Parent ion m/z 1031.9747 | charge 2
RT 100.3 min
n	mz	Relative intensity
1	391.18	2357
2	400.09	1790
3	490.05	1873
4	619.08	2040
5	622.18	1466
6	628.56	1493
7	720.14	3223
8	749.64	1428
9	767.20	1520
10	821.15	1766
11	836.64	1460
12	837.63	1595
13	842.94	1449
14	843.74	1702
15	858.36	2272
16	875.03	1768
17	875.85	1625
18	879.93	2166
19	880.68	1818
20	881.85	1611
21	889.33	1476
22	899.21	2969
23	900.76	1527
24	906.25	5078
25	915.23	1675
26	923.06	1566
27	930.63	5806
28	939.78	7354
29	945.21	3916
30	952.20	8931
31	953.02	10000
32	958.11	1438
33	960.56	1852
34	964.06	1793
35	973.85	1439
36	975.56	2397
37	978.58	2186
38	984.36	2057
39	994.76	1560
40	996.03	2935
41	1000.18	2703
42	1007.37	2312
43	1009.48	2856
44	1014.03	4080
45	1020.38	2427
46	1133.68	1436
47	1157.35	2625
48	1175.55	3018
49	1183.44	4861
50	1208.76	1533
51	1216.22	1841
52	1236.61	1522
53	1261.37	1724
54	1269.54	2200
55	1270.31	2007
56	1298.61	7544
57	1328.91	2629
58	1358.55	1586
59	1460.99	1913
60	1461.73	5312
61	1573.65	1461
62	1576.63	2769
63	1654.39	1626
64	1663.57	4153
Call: IASGASDYDYNWTEVLMK
Confidence: 99%
Also possible: none in contention
Elemental formula: C92H135N21O31S | Precursor mass error: -0.2 ppm | Bond coverage: 13 of 17 | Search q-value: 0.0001 | Measured neutral mass: 2061.935 Da
Marked peaks: 391.18 is y3, 400.09 is b5, 490.05 is y4, 619.08 is y5, 720.14 is y6, 889.33 is y7-NH3, 906.25 is y7, 939.78 is y16^2+, 975.56 is y17^2+, 1020.38 is y8, 1157.35 is b11, 1183.44 is y9, 1298.61 is y10, 1461.73 is y11, 1573.65 is b14, 1576.63 is y12, 1663.57 is y13

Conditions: Protease used: trypsin. Setup: Orbitrap Fusion Lumos, CID. Low-resolution MS/MS; allow 0.5 m/z on fragment masses.